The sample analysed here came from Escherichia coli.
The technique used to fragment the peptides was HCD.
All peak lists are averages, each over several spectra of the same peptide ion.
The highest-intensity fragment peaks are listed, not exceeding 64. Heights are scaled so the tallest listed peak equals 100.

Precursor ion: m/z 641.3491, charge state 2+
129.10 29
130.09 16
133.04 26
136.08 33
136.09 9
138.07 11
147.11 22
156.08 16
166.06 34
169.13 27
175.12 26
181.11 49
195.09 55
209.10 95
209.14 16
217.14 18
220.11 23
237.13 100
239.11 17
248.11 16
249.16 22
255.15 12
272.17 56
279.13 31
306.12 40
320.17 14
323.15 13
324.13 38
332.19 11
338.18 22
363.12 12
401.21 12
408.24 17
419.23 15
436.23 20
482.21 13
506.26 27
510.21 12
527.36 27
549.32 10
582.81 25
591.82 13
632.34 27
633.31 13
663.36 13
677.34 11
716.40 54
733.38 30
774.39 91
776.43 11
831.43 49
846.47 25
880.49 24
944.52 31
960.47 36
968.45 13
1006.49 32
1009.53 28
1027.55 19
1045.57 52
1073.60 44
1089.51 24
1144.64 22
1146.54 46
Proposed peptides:
1. HAGGILGGISSGQK | 0.99
Modifications: none
Elemental formula: C54H92N18O18
Share of listed intensity explained: 29%
Bonds covered: 10 of 13
Fragment annotation: 147.11 = y1, 332.19 = y3, 419.23 = y4, 506.26 = y5, 733.38 = y8, 846.47 = y9, 1073.60 = y12, 1144.64 = y13, 209.10 = b2, 323.15 = b4, 436.23 = b5, 549.32 = b6, 663.36 = b8, 129.10 = y1-H2O, 130.09 = y1-NH3, 401.21 = y4-H2O, 248.11 = b3-H2O, 181.11 = a2, 408.24 = a5, 632.34 = parent-H2O^2